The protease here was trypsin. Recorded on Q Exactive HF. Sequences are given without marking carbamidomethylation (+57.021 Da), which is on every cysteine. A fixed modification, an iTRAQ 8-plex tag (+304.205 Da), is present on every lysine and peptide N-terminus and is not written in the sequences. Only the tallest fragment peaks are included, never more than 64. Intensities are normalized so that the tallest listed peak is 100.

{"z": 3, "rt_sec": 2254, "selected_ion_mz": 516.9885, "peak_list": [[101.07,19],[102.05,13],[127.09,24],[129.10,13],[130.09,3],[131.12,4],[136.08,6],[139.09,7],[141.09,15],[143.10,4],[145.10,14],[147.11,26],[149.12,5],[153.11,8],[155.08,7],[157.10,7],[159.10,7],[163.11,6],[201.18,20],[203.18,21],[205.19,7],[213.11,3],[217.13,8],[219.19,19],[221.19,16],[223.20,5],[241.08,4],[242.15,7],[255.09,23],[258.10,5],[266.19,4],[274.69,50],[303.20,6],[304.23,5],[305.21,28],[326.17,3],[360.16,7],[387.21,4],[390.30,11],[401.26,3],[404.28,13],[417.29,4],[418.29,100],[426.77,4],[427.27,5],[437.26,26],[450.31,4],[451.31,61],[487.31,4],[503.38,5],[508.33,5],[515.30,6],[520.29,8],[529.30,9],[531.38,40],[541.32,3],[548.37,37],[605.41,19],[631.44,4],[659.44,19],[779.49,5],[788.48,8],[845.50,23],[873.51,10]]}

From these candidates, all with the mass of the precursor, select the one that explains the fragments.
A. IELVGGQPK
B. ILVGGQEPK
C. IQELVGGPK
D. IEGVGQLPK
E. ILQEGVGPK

Candidate E, ILQEGVGPK. Compare the matched b and y ions: 4 for A, 5 for B, 6 for C, 4 for D and 9 for E.

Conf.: 99%
Fragment matches: 101.07 = Imm-Q | 102.05 = Imm-E | 127.09 = internal GP-CO | 129.10 = internal GV-CO | 155.08 = internal GP | 157.10 = internal GV | 242.15 = internal LQ | 274.69 = y2^2 | 303.20 = y3^2 | 390.30 = a1 | 418.29 = b1 | 437.26 = y6-NH3^2 | 451.31 = y1 | 503.38 = a2 | 531.38 = b2 | 548.37 = y2 | 631.44 = a3 | 659.44 = b3 | 788.48 = b4 | 845.50 = b5 | 873.51 = y6-NH3